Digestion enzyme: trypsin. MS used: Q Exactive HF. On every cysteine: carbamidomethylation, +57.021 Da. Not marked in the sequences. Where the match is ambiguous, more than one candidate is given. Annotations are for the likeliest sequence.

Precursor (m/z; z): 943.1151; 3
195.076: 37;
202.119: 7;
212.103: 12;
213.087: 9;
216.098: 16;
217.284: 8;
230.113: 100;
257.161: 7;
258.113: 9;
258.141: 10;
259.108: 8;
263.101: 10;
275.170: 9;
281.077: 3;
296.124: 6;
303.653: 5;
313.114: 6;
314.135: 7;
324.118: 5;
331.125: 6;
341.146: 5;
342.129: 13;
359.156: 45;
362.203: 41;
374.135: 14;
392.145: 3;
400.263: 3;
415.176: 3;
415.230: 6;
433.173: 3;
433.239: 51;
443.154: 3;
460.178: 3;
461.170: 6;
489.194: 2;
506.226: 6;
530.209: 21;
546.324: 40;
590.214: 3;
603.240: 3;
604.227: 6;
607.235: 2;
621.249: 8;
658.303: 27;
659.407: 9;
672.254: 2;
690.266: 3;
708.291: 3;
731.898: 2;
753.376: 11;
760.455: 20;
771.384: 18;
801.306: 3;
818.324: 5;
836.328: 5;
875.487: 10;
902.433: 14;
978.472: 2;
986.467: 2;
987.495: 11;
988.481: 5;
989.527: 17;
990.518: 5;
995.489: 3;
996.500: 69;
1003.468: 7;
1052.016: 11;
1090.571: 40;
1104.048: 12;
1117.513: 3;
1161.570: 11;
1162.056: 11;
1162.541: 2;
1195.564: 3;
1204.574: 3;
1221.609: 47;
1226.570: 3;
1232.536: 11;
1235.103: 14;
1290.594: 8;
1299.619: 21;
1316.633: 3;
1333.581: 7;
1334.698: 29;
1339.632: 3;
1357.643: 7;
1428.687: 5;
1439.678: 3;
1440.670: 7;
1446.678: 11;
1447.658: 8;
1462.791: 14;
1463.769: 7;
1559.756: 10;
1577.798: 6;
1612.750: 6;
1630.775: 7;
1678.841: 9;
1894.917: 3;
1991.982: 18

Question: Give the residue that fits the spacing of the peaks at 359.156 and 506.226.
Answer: Between the peaks lies a gap of 147.070, matching phenylalanine (F), for which the residue mass is 147.068.

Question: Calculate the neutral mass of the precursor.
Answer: 2826.323 Da, the result of (m/z minus 1.00728) times 3.

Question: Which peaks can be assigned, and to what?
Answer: 202.119: a2, 212.103: b2-H2O, 213.087: b2-NH3, 216.098: int(SQ), 230.113: b2, 257.161: y2-H2O, 258.141: y2-NH3, 263.101: int(FD), 275.170: y2, 296.124: int(PSE-H2O), 313.114: int(DSQ-H2O), 314.135: int(PSE), 331.125: int(DSQ), 341.146: b3-H2O, 342.129: b3-NH3, 359.156: b3, 362.203: y3, 374.135: int(EFD-H2O), 392.145: int(EFD), 415.230: y4-H2O, 433.239: y4, 489.194: b4-NH3, 506.226: b4, 530.209: int(PSETD), 546.324: y5, 603.240: b5-H2O, 604.227: b5-NH3, 621.249: b5, 658.303: int(PSETDK), 659.407: y6, 690.266: b6-H2O, 708.291: b6, 731.898: y13²⁺, 760.455: y7, 818.324: b7-H2O, 836.328: b7, 875.487: y8, 987.495: y18-H2O²⁺, 989.527: y9, 996.500: y18²⁺, 1052.016: y19-NH3²⁺, 1090.571: y10, 1104.048: y20²⁺, 1161.570: y21²⁺, 1204.574: y11-NH3, 1221.609: y11, 1226.570: y22-NH3²⁺, 1235.103: y22²⁺, 1290.594: y23-H2O²⁺, 1299.619: y23²⁺, 1334.698: y12, 1462.791: y13, 1577.798: y14, 1678.841: y15, 1894.917: y17, 1991.982: y18

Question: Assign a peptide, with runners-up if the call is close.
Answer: TQEFDSQPSETDKLMTNDTIIASQK [firm]

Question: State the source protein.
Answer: D-alanine--D-alanine ligase (ddl, P95803), residues 52 to 76.